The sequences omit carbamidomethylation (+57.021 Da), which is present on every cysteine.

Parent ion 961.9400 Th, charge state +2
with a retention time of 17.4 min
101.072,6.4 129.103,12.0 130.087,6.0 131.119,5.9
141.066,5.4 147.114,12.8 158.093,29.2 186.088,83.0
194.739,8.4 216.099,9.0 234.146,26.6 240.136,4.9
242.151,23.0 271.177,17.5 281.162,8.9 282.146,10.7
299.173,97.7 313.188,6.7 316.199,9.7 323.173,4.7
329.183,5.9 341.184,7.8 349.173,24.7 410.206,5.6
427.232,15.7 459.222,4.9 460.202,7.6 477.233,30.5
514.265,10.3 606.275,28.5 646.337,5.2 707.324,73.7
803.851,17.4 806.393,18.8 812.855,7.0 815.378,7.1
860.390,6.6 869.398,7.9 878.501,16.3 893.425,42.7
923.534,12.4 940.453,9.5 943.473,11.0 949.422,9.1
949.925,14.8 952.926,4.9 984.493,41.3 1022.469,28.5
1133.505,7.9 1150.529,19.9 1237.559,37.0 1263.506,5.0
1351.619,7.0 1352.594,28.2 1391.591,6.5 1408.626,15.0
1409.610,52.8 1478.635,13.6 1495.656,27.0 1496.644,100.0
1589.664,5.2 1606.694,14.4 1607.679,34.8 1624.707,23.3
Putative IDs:
1. NALQSGN[+0.9840]SQESVTEQDSK (confident)
Monoisotopic mass: 1921.8501 Da
Explained intensity: 82%
Cleavages seen: 16 of 17
Order not fixed by the main ion series: N1-A2
Peak labels: 101.072 (immonium Q); 129.103 (y1-H2O); 130.087 (y1-NH3); 147.114 (y1); 158.093 (a2); 186.088 (b2); 216.099 (QS internal); 234.146 (y2); 242.151 (LQ internal); 271.177 (a3); 281.162 (b3-H2O); 282.146 (b3-NH3); 299.173 (b3); 313.188 (ALQ internal); 329.183 (LQS internal); 349.173 (y3); 410.206 (b4-NH3); 427.232 (b4); 459.222 (y4-H2O); 460.202 (y4-NH3); 477.233 (y4); 514.265 (b5); 606.275 (y5); 707.324 (y6); 803.851 (y15-H2O 2+); 806.393 (y7); 812.855 (y15 2+); 860.390 (y16-H2O 2+); 869.398 (y16 2+); 893.425 (y8); 952.926 (parent-H2O 2+); 1022.469 (y9); 1133.505 (y10-NH3); 1150.529 (y10); 1237.559 (y11); 1352.594 (y12); 1391.591 (y13-H2O); 1409.610 (y13); 1478.635 (y14-H2O); 1496.644 (y14); 1606.694 (y15-H2O); 1607.679 (y15-NH3); 1624.707 (y15)

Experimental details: The biological source of the sample is Homo sapiens. Conditions of this sample: material: blood plasma; clinical group: obesity; extract: undepleted plasma digest. Fragmentation was done with HCD.